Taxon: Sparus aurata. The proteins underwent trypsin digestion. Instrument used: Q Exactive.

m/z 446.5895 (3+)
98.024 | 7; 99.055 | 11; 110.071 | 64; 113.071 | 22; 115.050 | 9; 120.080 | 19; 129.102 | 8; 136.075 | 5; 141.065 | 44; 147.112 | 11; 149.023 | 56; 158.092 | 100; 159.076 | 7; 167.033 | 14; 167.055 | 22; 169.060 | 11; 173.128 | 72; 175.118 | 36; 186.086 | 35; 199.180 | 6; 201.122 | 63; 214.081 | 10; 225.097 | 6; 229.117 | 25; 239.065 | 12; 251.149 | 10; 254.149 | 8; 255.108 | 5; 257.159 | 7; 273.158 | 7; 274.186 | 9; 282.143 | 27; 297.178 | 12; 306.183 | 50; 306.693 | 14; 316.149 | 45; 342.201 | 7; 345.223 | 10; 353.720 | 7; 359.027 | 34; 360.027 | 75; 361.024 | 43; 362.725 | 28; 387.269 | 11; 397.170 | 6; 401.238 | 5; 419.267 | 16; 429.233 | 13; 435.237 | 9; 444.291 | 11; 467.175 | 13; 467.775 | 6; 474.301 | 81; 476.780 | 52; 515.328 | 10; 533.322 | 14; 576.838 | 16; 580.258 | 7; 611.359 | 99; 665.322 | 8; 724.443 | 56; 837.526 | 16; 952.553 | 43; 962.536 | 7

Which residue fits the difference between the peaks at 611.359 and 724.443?
Observed difference: 113.084. Matching residue: leucine or isoleucine (L/I). Residue mass: 113.084.

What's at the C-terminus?
Residue: arginine (R).

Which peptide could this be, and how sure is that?
1. NASIDILHSIVR, 99%

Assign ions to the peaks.
158.092 a2, 611.359 y5, 474.301 y4, 173.128 int(SI-CO), 110.071 Imm-H, 201.122 int(SI), 724.443 y6, 476.780 y8++, 306.183 y5++, 316.149 int(SID), 141.065 int(AS-H2O), 952.553 y8, 175.118 y1, 186.086 b2, 362.725 y6++, 229.117 int(ID), 576.838 y10++, 837.526 y7, 419.267 y7++, 533.322 y9++, 429.233 int(SIDI), 297.178 y5-H2O++, 169.060 b2-NH3, 387.269 y3, 251.149 int(LH), 274.186 y2, 342.201 int(IDI), 159.076 int(AS), 257.159 y2-NH3, 353.720 y6-H2O++, 225.097 int(HS), 467.775 y8-H2O++, 255.108 b3-H2O